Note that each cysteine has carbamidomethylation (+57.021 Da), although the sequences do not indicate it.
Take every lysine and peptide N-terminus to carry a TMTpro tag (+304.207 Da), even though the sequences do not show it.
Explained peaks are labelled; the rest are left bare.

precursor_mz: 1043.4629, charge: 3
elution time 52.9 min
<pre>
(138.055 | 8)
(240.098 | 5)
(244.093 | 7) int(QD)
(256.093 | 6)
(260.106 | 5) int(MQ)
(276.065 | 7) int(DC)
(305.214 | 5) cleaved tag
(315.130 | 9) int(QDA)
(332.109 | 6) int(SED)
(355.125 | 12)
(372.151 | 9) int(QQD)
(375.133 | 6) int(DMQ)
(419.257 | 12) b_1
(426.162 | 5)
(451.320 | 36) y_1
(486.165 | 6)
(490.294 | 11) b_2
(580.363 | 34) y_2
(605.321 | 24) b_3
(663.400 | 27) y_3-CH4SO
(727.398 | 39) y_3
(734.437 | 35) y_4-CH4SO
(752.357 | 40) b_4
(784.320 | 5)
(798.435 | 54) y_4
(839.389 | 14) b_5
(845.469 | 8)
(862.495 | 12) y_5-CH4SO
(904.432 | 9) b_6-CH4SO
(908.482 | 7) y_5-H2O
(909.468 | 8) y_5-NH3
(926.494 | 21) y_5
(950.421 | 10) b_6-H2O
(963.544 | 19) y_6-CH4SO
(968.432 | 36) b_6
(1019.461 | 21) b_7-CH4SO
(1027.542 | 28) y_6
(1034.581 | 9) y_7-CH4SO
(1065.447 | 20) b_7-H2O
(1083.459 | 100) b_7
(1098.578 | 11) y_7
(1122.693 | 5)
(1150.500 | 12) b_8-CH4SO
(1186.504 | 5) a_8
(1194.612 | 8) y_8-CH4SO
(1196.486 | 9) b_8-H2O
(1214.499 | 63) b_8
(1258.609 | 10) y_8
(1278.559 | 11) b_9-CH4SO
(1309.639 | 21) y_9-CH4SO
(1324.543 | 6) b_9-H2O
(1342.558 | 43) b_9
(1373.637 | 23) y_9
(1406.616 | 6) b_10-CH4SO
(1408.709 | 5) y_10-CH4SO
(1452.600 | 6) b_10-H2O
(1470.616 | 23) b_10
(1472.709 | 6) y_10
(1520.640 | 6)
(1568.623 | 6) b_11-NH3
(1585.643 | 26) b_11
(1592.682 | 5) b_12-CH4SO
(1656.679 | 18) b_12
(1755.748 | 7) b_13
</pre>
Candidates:
* NADM[Oxidation]SEDMQQDAVDCATQAM[Oxidation]EK: very high
Mods: oxidation on M4 and oxidation on M20
Elemental formula: C111[13C]14H204N30[15N]4O50S4
Explained intensity: 94%
Cleavages seen: 21 of 21
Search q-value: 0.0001
Organism: Rattus norvegicus

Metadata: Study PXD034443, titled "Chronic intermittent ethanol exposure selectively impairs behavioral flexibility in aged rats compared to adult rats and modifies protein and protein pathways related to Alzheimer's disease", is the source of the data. Sample origin: Rattus norvegicus. Sample details: material: hippocampus; time: aged (70 weeks old at start); tmt mix: ethanol gavage and water gavage rats; fraction: 3. The proteins were cleaved with trypsin. These spectra were measured on Q Exactive HF.